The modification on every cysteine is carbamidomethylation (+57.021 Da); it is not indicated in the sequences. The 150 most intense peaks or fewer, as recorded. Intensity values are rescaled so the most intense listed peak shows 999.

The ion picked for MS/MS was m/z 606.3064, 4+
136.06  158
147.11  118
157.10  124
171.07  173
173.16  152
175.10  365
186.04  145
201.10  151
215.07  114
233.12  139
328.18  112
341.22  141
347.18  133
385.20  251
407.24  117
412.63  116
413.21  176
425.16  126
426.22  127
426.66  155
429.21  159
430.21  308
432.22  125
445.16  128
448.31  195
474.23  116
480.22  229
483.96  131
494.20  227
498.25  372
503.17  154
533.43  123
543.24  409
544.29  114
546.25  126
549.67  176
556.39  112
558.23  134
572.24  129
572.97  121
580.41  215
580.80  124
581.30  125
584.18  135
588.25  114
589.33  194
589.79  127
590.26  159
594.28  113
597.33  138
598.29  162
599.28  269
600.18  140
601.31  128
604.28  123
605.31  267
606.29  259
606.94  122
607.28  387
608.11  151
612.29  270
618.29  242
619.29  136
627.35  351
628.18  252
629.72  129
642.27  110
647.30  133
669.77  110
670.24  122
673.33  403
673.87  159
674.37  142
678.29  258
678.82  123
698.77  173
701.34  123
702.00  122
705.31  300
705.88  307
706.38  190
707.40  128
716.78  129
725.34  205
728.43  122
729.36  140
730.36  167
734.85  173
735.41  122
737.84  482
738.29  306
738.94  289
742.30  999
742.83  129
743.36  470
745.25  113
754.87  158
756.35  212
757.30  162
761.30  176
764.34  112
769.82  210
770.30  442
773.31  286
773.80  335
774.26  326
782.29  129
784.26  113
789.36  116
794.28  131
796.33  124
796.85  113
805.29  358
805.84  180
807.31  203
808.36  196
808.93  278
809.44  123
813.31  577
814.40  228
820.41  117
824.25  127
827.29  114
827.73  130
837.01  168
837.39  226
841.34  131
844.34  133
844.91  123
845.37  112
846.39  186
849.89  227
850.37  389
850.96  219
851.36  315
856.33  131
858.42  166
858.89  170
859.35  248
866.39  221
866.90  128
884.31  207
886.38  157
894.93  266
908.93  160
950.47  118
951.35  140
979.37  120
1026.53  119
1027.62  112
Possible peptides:
#1 RVEIEDAAEADRIFTVLM[Oxidation]GDR, confident, 99%
PTMs: oxidation on M18 | Chemical formula: C102H168N30O36S | Monoisotopic mass: 2421.1958 Da | Precursor mass error: +0.3 ppm | Matched intensity: 25% | Bonds covered: 16 of 20 | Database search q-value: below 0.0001 | Protein match: DNA topoisomerase (ATP-hydrolyzing) (Tery_3961, Q10XN8) | Precursor neutral mass: 2421.196 Da
Peak labels: y1 (175.10); y3 (347.18); y4 (494.20); y7 (807.31); y10²⁺ (612.29); y12²⁺ (705.31); y13²⁺ (770.30); y14²⁺ (805.29); b3 (385.20); b4 (498.25); b5 (627.35); b6 (742.30); b7 (813.31); b8 (884.31); b10²⁺ (543.24); b12²⁺ (678.29); b13²⁺ (734.85); b15²⁺ (858.89); y1-H2O (157.10); y7-H2O (789.36); b4-H2O (480.22); b6-NH3 (725.34); b8-H2O (866.39); b7 13C (814.40)

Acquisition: Sample species: Trichodesmium erythraeum IMS101. Sample details: strain: IMS101. Peptides were generated by digestion with trypsin. Data were collected on Orbitrap Fusion. Fragment tolerance: 0.5 m/z.